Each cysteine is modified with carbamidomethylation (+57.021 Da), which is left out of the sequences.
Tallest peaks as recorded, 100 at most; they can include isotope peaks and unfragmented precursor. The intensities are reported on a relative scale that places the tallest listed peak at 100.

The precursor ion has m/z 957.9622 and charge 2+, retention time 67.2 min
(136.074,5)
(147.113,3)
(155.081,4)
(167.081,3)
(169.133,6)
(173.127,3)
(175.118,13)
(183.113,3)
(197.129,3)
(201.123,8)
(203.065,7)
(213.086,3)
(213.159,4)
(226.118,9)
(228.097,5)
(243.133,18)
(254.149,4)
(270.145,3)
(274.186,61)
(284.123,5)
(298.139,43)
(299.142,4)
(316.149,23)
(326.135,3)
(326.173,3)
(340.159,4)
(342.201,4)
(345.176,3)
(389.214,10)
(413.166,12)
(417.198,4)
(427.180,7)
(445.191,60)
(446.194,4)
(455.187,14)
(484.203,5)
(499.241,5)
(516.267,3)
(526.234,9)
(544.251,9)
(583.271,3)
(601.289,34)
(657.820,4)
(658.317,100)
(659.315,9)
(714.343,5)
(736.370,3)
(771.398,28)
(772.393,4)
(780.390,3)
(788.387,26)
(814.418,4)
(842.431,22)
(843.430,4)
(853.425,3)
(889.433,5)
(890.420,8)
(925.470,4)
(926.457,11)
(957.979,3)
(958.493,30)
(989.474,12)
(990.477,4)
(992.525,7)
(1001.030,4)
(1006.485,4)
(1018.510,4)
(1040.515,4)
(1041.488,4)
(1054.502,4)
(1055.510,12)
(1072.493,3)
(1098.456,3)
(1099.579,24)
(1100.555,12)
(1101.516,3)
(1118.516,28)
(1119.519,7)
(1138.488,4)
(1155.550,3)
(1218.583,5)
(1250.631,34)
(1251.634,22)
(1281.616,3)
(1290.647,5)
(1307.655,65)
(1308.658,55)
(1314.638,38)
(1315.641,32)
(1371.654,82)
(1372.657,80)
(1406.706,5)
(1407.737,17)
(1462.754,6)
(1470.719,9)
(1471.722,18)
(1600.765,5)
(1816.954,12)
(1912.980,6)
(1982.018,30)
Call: DSIEVGPVEM(ox)ALGPDDVR
Probability: 0.99
PTMs: oxidation on M10 | Mass error: +3.0 ppm | Share of listed intensity explained: 71% | Cleavages seen: 14 of 17 | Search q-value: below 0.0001 | Protein match: BZIP transcription factor (SMACR_01486, A0A8S8ZRY2) | Order not fixed by the main ion series: D1-S2, P7-V8, P14-D15
Ion assignments:
int(GP)	155.081
int(PV-CO)	169.133
int(SI-CO)	173.127
y(1)	175.118
int(SI-H2O)	183.113
int(PV)	197.129
int(SI)	201.123
b(2)	203.065
int(PD)	213.086
int(IE)	243.133
int(VGP)	254.149
y(2)	274.186
b(3)-H2O	298.139
b(3)-H2O M+1	299.142
b(3)	316.149
int(PVE)	326.173
int(IEV)	342.201
y(3)	389.214
a(4)	417.198
b(4)-H2O	427.180
b(4)	445.191
b(4) M+1	446.194
a(5)	516.267
b(5)	544.251
b(6)-H2O	583.271
b(6)	601.289
y(12)²⁺	657.820
y(6)	658.317
y(6) M+1	659.315
y(7)	771.398
y(8)	842.431
y(8) M+1	843.430
y(9)-CH4SO	925.470
b(9)	926.457
y(9)	989.474
y(9) M+1	990.477
y(10)	1118.516
y(10) M+1	1119.519
y(12)-CH4SO	1250.631
y(12)-CH4SO M+1	1251.634
y(13)-CH4SO	1307.655
y(13)-CH4SO M+1	1308.658
b(13)	1314.638
b(13) M+1	1315.641
y(13)	1371.654
y(13) M+1	1372.657
y(14)	1470.719

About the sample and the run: This sample is of Sordaria macrospora origin. Conditions of this sample: strain: R19027 (wild type); genotype: wild type; genome: PRJNA391581; material: mycelium; time: 7 days; medium: BMM liquid medium; method: trypsin digestion, pH 8. Proteolytic enzyme: trypsin.